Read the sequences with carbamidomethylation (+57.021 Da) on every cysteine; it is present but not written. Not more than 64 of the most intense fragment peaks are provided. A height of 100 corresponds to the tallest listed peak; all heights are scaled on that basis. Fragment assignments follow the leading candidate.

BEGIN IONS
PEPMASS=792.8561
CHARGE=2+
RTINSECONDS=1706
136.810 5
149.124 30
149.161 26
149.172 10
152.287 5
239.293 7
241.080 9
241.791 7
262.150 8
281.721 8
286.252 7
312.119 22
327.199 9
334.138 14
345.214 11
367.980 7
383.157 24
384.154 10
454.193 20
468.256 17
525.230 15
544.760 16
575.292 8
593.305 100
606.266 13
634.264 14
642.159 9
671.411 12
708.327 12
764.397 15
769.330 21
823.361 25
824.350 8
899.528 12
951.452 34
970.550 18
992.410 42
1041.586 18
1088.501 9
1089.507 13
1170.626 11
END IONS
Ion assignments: y5 = 593.305; y6 = 708.327; y7 = 823.361; y8 = 951.452; y9 = 1088.501; y9++ = 544.760; b3 = 334.138; b5 = 634.264; b8 = 992.410; y5-H2O = 575.292; a5 = 606.266
Rank 1: FGEYHKDDPSSFR, very high, 99%
PTMs: none
Monoisotopic mass: 1583.7005 Da
Mass error: -1.8 ppm
Bond coverage: 6 of 12
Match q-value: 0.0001
Taxon: Homo sapiens

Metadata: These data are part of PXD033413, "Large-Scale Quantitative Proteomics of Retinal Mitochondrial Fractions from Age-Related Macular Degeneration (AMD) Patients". The analysed material came from Homo sapiens. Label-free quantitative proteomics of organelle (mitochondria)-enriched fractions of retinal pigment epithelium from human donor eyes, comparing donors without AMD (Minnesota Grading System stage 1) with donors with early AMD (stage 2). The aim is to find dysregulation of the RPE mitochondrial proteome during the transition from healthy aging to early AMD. Experimental condition: material: retinal pigment epithelium, organelle-enriched fraction; clinical group: no AMD (Minnesota Grading System stage 1). Protein cleavage by trypsin. Acquisition instrument: Orbitrap Fusion Lumos.